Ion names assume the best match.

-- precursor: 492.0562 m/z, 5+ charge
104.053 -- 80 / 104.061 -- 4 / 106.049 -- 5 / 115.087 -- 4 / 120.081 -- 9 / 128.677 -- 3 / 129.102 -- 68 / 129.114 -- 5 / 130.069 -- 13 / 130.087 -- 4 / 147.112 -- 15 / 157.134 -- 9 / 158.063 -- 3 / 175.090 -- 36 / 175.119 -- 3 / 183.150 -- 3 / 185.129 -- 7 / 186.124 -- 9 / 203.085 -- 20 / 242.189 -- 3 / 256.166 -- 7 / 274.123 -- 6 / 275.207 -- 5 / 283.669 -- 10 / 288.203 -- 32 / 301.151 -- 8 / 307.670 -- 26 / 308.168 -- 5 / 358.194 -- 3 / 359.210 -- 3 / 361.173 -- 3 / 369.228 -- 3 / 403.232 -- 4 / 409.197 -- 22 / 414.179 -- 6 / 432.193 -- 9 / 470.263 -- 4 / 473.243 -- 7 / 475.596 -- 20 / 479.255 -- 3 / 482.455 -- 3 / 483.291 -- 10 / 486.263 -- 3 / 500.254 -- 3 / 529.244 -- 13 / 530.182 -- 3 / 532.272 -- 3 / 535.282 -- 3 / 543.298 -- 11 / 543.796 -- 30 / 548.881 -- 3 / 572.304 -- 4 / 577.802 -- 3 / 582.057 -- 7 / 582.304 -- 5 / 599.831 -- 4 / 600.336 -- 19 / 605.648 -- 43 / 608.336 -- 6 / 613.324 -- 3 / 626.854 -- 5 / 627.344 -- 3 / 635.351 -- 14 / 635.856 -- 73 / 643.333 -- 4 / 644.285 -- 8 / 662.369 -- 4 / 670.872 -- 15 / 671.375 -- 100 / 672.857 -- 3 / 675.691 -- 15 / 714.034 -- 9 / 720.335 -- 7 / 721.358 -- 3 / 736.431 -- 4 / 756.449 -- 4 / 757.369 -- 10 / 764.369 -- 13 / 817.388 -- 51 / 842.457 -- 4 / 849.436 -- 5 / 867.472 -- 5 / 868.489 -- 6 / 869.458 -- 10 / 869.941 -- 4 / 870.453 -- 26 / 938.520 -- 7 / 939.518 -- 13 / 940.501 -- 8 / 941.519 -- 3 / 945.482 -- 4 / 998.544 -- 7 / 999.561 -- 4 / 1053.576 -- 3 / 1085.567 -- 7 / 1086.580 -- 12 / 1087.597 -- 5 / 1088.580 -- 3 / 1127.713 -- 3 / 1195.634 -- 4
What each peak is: {"imm(M)": 104.05, "imm(R)": 129.11, "y1": 175.12, "y2": 288.20, "int. GKD": 301.15, "y3": 403.23, "y7^2": 409.20, "b4-18": 414.18, "b4": 432.19, "y8^2": 473.24, "b5": 529.24, "y4": 532.27, "y16^3": 605.65, "y18^3": 675.69, "y19^3": 714.03, "y6": 720.34, "y7": 817.39, "y8": 945.48}
Candidates, best first:
* MGKDPITCRPADLIKPGMEDLR (confidence 0.99)
PTMs: none | Formula: C104H178N30O32S3 | Precursor mass error: +2.5 ppm | Protein: Methylmalonyl-CoA carboxytransferase (Amuc_2034, B2UP73) | Location: 392-413 | Observed mass: 2455.245 Da
Likely interfering peptide: MAAIFAMKDAFKK, charge 3, m/z 491.27; its peaks: y1 147.11, b2 203.09, b3 274.12, y2 275.21, y5 608.34, y6 736.43, y7 867.47

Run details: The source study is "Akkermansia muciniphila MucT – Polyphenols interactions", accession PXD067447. In terms of species, the sample is from Akkermansia muciniphila ATCC BAA-835. Conditions of this sample: strain: MucT (ATCC BAA-835); material: cells; medium: basal medium; treatment: vehicle control; time: 21 h. Peptides were generated by digestion with trypsin. Instrument = Orbitrap Exploris 480; fragmentation = HCD.